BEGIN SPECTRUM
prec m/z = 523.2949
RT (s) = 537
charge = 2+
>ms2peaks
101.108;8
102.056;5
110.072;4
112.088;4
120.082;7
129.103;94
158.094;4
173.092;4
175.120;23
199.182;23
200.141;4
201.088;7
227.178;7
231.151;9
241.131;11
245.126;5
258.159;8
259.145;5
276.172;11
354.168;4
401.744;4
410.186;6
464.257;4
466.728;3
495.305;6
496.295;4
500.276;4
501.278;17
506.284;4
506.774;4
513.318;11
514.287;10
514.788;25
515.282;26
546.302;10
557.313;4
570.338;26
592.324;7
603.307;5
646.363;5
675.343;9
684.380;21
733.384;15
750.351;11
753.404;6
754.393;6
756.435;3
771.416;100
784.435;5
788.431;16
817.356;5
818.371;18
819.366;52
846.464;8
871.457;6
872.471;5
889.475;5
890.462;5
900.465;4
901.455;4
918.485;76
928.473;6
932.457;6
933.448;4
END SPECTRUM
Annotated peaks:
m/z 175.120: y1+
m/z 546.302: y5+
m/z 675.343: y6+
m/z 788.431: y7+
m/z 258.159: b2+
m/z 500.276: b4+
m/z 557.313: b5+
m/z 784.435: b7+
m/z 871.457: b8+
m/z 158.094: y1-NH3+
m/z 245.126: y2-NH3+
m/z 771.416: y7-NH3+
m/z 464.257: y8-NH3++
m/z 241.131: b2-NH3+
m/z 514.287: p-H2O++
m/z 514.788: p-NH3++
m/z 102.056: E immonium
m/z 112.088: R-NH3 immonium
Putative peptide: TRLEGQVSR, firm, 99%
Chemical formula: C42H76N16O15; Theoretical neutral mass: 1044.5676 Da; Bond coverage: 6 of 8; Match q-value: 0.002; Residues whose order the peaks leave open: T1-R2, Q6-V7

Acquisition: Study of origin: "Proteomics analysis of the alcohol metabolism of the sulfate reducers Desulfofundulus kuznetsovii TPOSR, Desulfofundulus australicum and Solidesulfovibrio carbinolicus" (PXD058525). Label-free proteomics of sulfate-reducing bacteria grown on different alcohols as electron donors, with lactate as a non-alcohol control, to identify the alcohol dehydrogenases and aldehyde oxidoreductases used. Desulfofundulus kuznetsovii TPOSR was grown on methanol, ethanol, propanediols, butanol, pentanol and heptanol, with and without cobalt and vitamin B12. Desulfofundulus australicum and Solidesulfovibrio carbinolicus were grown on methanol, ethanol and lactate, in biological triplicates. Recorded for this sample: material: cells; genotype: wild type; treatment: electron donor: ethanol; dose: 20 mM; medium: sulfate basal medium with cobalt and vitamin B12; time: mid-exponential phase. Proteins were cut into peptides with trypsin. Mass spectrometer: Orbitrap Exploris 480. Fragmentation method: HCD.